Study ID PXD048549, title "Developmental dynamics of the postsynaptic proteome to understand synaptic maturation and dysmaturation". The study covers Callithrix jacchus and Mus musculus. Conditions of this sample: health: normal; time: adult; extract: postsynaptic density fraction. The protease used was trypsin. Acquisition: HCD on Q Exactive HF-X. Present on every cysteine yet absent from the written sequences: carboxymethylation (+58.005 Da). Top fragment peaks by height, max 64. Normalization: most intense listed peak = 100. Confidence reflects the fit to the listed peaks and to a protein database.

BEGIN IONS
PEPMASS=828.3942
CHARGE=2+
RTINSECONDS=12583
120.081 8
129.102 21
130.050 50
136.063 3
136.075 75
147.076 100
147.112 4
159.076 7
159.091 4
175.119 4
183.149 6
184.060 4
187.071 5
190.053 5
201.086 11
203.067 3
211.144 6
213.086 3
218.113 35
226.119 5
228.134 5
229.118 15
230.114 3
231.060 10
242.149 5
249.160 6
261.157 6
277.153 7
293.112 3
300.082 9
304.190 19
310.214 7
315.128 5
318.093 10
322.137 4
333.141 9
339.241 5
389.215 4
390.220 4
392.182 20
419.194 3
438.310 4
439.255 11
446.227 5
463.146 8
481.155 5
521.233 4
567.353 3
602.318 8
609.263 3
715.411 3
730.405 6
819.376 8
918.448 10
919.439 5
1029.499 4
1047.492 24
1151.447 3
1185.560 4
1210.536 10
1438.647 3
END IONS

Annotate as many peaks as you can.
m/z 147.076: y1
m/z 218.113: y2
m/z 333.141: y3
m/z 446.227: y4
m/z 231.060: b2
m/z 318.093: b3
m/z 481.155: b4
m/z 609.263: b5
m/z 819.376: b7
m/z 918.448: b8
m/z 1047.492: b9
m/z 1438.647: b12
m/z 130.050: y1-NH3
m/z 201.086: y2-NH3
m/z 315.128: y3-H2O
m/z 300.082: b3-H2O
m/z 463.146: b4-H2O
m/z 1029.499: b9-H2O
m/z 203.067: a2
m/z 159.076: DA-CO internal
m/z 183.149: PI-CO internal
m/z 187.071: DA internal
m/z 211.144: PI internal
m/z 229.118: VE internal
m/z 249.160: YI-CO internal
m/z 277.153: YI internal
m/z 293.112: EY internal
m/z 310.214: PIV internal
m/z 339.241: KPI internal
m/z 389.215: YKP internal
m/z 392.182: VEY internal
m/z 439.255: PIVE internal
m/z 602.318: PIVEY internal
m/z 136.075: imm(Y)

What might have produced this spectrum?
1. DDSYKPIVEYIDAQ, probability 0.99

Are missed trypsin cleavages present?
Missed cleavages: none.